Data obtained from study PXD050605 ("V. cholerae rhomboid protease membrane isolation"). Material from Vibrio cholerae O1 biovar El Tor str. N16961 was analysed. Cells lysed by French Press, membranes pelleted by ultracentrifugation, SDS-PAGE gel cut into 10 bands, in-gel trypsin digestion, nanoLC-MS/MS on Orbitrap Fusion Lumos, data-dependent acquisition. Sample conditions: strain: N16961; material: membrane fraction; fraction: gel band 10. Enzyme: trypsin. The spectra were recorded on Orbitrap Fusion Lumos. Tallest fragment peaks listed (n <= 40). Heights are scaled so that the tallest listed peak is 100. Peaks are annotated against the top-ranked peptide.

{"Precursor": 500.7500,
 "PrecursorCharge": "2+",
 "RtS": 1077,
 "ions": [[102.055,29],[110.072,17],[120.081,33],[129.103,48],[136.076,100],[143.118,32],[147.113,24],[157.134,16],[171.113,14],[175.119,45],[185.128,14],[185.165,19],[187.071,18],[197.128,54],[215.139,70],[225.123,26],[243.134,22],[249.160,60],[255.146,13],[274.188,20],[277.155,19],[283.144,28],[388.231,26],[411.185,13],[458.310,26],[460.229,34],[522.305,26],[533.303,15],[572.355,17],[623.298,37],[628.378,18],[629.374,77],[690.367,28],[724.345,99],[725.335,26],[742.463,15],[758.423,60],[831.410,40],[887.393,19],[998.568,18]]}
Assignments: Y immonium 136.08, y6 724.35, a2 249.16, y1 175.12, y5 623.30, b2 277.16, y2-17 255.15
Candidate: LYTYGMPR (0.99)
PTMs: none
Molecular formula: C46H69N11O12S
Mass error: +0.7 ppm
Share of listed intensity explained: 28%
Bonds covered: 3 of 7
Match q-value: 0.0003